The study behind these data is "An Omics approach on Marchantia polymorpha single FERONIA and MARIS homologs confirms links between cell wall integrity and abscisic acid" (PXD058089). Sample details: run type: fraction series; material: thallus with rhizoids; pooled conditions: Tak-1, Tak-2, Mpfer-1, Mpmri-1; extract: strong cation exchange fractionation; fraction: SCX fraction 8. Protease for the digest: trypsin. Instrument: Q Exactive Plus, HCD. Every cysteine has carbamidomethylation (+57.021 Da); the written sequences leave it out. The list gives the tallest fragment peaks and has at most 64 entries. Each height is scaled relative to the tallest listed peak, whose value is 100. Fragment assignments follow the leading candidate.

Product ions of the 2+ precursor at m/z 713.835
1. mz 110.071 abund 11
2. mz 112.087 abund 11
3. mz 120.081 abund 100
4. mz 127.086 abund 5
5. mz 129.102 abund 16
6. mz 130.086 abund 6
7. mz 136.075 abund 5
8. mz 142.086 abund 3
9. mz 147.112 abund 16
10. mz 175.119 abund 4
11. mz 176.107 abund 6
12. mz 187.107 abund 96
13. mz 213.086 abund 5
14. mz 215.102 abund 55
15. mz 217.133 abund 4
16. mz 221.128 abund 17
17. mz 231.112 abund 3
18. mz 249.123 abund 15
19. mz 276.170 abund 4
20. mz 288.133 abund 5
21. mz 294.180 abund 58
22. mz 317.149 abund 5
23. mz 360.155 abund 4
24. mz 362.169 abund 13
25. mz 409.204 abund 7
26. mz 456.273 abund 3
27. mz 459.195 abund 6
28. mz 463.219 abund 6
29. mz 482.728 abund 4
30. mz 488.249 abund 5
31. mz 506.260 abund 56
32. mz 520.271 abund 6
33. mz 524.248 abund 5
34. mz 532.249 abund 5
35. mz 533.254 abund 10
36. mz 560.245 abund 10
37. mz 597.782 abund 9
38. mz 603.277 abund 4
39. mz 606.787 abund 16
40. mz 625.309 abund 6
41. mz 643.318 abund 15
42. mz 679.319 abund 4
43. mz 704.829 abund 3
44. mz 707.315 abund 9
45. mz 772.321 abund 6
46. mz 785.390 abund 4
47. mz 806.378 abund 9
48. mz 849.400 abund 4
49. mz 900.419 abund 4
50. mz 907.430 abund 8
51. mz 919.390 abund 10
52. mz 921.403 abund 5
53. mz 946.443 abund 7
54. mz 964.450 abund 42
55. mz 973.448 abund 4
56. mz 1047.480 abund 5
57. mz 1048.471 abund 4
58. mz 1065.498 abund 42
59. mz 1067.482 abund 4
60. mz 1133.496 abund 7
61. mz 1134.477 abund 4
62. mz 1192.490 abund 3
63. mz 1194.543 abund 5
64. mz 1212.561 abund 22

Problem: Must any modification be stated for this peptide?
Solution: No, there is none to report.

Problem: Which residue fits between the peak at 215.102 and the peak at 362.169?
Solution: With a residue mass of 147.068, phenylalanine (F) matches the gap of 147.067.

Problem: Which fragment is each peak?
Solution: 147.112 y1 +K | 294.180 y2 +F | 409.204 y3 +D | 506.260 y4 +P | 643.318 y5 +H | 806.378 y6 +Y | 907.430 y7 +T | 964.450 y8 +G | 482.728 y8++ | 1065.498 y9 +T | 533.254 y9++ | 1212.561 y10 +F | 606.787 y10++ | 215.102 b2 +DV | 362.169 b3 +F | 463.219 b4 +T | 921.403 b8 | 1133.496 b10 +PD | 129.102 y1-H2O | 130.086 y1-NH3 | 276.170 y2-H2O | 488.249 y4-H2O | 625.309 y5-H2O | 946.443 y8-H2O | 1047.480 y9-H2O | 1048.471 y9-NH3 | 524.248 y9-H2O++ | 597.782 y10-H2O++ | 603.277 b6-H2O | 187.107 a2 | 704.829 parent-H2O++ | 213.086 internal PD | 221.128 internal FT-CO | 231.112 internal FT-H2O | 249.123 internal FT | 360.155 internal PDF | 459.195 internal GTYH | 110.071 immonium H | 120.081 immonium F | 136.075 immonium Y

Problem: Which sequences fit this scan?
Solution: DVFTGTYHPDFK 99%

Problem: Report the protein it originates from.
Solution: Allene oxide synthase (AXG93_1748s1120, A0A176VJS1), residues 164 to 175; number of other genes with the same peptide: 1.

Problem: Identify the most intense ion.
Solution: m/z 120.081: immonium F, the immonium ion of phenylalanine.